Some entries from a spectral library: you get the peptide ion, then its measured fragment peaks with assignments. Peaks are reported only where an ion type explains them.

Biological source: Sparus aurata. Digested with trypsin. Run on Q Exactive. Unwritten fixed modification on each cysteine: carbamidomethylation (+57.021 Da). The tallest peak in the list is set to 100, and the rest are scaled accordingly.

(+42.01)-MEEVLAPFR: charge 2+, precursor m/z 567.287
603.359,100[y5] 259.092,93[internal-EE] 490.276,84[y4]
419.240,64[y3] 174.058,57[b1] 432.143,56[b3]
303.101,49[b2] 702.429,49[y6] 86.097,43[L/I immonium]
102.055,42[E immonium] 146.063,38[a1] 402.214,33[y3-NH3]
831.478,30[y7]
Posterior probability: 99%

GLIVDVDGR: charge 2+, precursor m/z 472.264
86.097,100[L/I immonium] 232.140,22[y2] 72.081,17[V immonium]
171.112,13[b2] 660.329,12[y6] 143.118,11[a2]
284.195,8[b3] 561.260,8[y5]
Posterior probability: 99%